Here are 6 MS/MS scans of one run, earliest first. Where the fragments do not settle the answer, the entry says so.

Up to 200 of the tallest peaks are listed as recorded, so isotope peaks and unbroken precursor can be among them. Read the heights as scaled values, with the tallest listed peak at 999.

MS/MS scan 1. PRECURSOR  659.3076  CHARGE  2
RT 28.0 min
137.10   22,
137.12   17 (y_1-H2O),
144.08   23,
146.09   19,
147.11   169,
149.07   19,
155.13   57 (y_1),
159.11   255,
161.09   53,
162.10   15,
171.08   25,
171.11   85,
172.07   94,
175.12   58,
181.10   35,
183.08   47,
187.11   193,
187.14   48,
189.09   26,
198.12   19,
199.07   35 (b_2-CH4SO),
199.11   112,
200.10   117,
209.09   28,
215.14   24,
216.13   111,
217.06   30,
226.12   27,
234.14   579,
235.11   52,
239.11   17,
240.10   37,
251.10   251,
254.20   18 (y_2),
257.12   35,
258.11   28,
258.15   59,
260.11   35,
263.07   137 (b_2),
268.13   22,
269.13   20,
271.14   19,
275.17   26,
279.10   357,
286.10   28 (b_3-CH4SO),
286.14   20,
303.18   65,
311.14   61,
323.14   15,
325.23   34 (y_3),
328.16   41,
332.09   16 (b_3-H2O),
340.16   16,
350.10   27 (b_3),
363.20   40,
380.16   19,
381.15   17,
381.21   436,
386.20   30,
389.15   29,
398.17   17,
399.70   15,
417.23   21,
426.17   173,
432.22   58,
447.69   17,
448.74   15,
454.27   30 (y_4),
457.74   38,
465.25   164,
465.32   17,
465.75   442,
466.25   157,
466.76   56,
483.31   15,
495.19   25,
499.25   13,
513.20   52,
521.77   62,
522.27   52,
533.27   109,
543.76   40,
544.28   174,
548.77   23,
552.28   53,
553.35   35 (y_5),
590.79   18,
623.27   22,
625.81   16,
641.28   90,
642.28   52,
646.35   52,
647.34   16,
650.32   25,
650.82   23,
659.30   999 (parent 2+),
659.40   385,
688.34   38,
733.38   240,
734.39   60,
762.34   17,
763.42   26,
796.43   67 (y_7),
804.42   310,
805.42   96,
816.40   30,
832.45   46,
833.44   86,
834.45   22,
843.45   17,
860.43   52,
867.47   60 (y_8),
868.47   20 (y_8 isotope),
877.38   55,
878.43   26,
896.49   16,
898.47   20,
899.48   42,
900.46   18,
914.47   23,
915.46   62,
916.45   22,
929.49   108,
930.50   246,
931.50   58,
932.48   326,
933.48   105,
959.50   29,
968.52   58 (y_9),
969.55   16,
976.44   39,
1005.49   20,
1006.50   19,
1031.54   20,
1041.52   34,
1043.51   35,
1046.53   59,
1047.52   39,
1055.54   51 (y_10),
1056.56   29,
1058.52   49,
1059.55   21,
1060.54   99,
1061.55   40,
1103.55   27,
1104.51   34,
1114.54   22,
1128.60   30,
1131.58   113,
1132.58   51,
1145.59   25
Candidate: M(ox)DSTANEVEAVK(+8)
Assignment confidence: more likely than not

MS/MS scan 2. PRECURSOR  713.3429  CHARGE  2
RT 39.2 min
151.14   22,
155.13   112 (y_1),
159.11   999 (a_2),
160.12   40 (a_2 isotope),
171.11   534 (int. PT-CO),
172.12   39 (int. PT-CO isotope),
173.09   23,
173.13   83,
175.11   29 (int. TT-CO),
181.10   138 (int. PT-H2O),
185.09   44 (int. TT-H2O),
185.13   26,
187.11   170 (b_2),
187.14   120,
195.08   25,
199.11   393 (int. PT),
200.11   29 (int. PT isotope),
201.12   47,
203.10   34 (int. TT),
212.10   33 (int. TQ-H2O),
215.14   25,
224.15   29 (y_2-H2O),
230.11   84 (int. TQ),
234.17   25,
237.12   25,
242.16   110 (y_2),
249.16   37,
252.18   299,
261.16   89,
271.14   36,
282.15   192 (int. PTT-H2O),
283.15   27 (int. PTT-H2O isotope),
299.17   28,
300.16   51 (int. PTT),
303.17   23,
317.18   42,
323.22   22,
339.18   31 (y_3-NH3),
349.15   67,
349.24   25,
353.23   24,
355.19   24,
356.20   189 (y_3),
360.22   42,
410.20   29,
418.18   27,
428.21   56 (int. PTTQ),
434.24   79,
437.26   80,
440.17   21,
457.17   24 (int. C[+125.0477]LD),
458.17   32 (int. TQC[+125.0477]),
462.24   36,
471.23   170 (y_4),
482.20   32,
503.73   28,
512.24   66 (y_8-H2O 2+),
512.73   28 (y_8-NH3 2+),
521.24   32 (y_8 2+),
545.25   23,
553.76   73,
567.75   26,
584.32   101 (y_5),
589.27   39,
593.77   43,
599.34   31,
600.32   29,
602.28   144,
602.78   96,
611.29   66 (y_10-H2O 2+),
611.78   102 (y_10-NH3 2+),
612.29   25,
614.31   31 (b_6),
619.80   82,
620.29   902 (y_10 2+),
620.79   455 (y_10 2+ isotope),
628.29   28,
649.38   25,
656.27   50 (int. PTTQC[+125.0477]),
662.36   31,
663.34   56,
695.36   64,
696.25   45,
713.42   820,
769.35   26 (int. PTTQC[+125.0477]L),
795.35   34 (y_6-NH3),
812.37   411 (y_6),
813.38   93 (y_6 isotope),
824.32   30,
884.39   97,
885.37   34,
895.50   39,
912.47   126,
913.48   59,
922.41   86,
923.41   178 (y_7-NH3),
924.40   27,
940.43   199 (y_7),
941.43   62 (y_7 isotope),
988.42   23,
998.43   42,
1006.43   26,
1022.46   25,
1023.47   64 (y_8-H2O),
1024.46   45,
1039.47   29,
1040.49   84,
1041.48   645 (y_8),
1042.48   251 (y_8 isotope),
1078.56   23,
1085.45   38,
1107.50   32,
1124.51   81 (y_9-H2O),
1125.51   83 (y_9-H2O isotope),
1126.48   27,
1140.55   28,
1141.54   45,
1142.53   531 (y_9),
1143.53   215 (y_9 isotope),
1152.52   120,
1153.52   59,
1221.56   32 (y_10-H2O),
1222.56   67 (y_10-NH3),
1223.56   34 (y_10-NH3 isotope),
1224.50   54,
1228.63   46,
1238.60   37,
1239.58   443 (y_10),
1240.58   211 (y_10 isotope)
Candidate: SVPTTQC[+125.0477]LDNSK[+8.0142]
Assignment confidence: highly likely
Source protein: Proliferation marker protein Ki-67 (MKI67, P46013)

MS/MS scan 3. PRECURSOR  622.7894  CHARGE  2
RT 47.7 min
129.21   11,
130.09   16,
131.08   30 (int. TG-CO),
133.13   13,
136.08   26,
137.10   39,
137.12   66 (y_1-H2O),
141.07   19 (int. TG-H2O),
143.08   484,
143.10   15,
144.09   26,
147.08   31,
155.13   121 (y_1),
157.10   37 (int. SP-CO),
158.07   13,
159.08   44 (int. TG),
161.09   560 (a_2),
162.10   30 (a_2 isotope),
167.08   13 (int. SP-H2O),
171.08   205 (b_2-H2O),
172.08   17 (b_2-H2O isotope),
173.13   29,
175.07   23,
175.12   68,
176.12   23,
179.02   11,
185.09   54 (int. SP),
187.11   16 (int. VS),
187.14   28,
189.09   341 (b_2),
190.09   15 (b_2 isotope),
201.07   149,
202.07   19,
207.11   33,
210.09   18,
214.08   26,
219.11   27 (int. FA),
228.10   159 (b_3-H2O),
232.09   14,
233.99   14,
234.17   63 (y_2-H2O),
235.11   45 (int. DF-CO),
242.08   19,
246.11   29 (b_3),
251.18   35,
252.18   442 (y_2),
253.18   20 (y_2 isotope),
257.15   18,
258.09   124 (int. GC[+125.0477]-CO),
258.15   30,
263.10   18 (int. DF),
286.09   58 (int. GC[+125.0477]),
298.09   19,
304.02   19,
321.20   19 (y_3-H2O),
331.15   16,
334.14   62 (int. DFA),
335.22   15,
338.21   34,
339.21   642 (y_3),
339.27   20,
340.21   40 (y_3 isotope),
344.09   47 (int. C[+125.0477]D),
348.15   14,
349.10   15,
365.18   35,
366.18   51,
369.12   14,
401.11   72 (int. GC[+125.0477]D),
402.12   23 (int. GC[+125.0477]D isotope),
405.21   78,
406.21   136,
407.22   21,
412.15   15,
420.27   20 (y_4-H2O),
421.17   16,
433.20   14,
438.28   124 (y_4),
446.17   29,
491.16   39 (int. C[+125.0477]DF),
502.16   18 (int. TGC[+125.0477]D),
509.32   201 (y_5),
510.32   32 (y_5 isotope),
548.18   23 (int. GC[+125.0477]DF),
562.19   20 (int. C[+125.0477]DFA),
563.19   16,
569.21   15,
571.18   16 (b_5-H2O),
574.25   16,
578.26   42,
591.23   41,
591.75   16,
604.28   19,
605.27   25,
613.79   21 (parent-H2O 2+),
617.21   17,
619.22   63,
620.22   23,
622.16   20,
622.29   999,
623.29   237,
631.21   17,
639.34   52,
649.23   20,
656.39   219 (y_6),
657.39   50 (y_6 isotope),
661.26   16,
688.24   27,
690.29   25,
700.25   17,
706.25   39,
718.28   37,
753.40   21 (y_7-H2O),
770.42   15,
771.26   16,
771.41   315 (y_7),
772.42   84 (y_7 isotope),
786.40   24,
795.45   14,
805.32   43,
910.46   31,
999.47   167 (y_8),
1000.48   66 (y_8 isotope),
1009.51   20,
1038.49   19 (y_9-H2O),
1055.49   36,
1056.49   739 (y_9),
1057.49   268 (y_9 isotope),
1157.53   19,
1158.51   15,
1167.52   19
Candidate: STGC[+125.0477]DFAVSPK[+8.0142]
Assignment confidence: highly likely
Source protein: Succinyl-CoA:3-ketoacid coenzyme A transferase 1, mitochondrial (OXCT1, P55809)

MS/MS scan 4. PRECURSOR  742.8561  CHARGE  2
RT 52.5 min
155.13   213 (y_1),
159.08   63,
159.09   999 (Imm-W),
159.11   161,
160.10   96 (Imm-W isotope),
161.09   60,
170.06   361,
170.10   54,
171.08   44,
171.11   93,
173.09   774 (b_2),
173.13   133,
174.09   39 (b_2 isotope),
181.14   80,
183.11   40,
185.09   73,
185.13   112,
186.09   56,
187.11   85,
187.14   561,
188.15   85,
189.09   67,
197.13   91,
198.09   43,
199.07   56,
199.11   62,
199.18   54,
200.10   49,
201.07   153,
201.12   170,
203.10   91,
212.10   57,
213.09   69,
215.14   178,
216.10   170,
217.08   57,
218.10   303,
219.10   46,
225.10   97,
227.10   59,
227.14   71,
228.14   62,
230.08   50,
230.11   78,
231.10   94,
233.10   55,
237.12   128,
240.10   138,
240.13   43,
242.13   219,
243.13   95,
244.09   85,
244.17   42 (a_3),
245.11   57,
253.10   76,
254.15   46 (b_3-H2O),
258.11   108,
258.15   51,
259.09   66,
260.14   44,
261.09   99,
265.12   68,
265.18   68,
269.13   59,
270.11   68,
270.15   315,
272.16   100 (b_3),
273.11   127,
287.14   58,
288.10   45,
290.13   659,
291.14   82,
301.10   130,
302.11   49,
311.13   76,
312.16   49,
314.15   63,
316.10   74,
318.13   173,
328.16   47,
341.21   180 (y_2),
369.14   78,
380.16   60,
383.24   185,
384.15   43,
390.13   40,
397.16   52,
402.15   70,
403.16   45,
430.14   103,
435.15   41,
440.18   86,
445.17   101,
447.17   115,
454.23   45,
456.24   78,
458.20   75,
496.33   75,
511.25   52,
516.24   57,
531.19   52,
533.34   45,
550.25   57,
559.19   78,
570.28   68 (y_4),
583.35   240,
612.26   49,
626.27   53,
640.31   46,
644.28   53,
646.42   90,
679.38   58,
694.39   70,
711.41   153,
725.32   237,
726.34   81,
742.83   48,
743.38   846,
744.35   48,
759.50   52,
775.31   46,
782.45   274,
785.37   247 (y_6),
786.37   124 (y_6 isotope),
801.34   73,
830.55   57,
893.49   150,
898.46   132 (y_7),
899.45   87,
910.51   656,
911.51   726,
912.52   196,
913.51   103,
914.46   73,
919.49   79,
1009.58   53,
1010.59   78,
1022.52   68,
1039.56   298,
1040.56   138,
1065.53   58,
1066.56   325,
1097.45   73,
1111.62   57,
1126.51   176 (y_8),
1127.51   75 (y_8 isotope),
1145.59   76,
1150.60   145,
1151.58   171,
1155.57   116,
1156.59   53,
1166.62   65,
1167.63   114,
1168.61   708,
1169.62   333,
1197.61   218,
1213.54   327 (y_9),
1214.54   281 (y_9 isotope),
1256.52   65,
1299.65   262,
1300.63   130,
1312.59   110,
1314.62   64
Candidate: TAVSC[+125.0477]LSQNDWK[+8.0142]
Assignment confidence: highly likely
Source protein: DCN1-like protein 1 (DCUN1D1, Q96GG9)

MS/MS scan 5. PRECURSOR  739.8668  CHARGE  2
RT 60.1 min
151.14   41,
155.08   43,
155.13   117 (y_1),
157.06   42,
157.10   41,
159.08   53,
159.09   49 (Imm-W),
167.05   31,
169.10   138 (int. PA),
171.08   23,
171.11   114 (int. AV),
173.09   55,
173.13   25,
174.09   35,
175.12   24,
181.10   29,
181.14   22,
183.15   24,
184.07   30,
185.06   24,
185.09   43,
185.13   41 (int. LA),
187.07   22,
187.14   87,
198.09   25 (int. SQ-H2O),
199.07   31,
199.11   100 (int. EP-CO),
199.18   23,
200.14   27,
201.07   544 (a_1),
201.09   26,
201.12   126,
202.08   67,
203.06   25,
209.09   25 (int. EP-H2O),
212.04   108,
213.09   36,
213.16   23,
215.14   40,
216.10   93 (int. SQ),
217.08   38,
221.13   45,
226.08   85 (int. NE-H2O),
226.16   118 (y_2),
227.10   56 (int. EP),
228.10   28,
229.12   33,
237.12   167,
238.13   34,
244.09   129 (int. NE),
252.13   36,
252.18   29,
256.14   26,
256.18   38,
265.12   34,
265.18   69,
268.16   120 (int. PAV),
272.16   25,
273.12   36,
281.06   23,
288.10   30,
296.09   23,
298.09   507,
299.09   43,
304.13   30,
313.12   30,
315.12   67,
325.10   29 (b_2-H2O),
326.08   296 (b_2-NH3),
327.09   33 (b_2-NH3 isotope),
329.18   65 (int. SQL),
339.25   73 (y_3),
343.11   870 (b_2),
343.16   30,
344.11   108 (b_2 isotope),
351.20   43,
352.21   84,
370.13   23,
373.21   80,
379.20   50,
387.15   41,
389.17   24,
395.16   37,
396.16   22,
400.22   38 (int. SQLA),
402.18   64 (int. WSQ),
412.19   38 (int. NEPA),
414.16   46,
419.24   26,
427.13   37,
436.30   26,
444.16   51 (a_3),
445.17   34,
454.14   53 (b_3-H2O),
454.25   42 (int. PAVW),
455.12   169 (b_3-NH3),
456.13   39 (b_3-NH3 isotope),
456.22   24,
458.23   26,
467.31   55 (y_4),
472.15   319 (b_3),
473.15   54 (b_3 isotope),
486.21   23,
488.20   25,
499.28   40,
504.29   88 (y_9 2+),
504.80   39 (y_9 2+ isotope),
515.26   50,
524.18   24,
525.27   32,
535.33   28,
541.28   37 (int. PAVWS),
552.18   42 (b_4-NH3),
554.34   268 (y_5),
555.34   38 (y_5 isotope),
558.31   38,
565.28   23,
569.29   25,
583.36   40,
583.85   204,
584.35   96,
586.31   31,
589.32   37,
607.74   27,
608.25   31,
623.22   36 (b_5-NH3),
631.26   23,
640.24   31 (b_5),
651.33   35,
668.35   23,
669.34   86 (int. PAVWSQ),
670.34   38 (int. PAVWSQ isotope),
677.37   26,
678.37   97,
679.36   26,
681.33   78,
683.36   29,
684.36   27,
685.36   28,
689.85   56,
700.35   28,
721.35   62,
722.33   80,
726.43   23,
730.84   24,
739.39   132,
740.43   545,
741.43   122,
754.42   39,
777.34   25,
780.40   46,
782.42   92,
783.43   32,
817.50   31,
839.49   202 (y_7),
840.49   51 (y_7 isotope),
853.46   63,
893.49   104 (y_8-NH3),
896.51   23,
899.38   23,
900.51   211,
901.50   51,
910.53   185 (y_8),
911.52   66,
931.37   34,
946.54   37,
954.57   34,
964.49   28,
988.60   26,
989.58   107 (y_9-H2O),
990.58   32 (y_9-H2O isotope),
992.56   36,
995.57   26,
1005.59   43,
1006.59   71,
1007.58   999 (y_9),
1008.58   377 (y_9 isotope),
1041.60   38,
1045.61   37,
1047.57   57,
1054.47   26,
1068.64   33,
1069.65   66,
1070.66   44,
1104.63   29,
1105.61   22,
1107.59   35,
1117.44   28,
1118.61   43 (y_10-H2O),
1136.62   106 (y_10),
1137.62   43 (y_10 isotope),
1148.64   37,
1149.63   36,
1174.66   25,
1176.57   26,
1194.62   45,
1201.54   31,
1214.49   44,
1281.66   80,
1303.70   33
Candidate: C[+125.0477]NEPAVWSQLAK[+8.0142]
Assignment confidence: highly likely
Source protein: Clathrin heavy chain 1 (CLTC, Q00610)

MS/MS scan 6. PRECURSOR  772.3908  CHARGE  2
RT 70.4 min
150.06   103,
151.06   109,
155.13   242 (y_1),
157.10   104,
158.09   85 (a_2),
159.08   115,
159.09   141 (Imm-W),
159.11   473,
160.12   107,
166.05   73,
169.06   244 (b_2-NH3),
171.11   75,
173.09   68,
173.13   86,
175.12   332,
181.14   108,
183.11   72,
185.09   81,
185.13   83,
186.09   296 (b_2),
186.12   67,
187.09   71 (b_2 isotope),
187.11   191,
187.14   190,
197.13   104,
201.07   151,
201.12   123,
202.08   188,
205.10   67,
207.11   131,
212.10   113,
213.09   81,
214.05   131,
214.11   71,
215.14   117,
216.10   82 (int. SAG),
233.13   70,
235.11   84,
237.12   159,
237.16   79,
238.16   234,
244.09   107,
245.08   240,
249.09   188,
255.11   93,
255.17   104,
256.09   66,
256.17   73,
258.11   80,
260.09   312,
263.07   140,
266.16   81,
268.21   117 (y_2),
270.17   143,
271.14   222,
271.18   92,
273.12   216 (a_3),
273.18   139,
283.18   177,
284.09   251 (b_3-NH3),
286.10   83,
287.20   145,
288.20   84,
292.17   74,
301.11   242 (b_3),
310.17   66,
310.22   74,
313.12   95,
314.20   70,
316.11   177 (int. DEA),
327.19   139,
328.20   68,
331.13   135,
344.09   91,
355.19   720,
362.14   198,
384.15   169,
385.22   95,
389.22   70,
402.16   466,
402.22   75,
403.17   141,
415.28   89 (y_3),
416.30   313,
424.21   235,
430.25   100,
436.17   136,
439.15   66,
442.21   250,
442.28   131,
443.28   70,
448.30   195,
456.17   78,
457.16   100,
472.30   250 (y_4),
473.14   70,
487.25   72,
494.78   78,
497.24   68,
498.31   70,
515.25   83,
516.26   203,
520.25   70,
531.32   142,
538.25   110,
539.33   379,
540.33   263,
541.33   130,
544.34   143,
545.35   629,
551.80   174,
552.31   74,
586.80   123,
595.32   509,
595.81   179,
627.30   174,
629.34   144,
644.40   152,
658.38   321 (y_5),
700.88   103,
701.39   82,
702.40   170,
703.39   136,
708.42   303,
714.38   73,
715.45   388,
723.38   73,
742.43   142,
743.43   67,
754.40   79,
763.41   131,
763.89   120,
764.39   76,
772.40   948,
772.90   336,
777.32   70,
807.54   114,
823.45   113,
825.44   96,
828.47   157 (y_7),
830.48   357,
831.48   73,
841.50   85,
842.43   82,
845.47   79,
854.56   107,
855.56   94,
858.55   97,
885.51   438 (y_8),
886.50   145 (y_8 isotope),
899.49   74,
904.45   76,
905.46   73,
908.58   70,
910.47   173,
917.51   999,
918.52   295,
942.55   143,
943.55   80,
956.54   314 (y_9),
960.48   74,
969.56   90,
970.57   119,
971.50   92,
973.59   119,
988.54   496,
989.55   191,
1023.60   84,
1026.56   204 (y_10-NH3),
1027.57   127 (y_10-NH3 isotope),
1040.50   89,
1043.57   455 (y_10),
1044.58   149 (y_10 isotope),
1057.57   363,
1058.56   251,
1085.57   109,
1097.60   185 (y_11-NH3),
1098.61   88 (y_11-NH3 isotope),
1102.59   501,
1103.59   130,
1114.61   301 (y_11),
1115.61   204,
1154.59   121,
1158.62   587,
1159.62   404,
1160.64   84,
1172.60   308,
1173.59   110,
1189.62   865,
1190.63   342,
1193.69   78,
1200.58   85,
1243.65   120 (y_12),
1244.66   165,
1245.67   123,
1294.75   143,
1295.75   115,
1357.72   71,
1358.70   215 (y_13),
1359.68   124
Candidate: GQDEASAGGIWGFIK(+8)
Assignment confidence: almost certain
PTMs: a heavy SILAC label on K15; Precursor mass error: +7.3 ppm; Source protein: Protein PRRC1 (PRRC1, Q96M27)

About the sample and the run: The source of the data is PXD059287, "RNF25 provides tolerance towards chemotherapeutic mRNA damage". The analysed material came from Homo sapiens. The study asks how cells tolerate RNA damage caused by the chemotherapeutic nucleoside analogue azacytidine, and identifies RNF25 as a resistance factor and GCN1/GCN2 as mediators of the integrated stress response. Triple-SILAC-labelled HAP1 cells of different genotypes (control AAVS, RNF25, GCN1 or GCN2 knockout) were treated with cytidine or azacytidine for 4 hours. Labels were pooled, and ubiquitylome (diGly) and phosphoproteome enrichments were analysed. Experimental condition: strain: HAP1; material: cells; dose: 5 µM; time: 4 hours; extract: diGly (ubiquitin remnant) peptide enrichment. Proteins were digested with trypsin. MS instrument: Q Exactive Plus | fragmentation: HCD.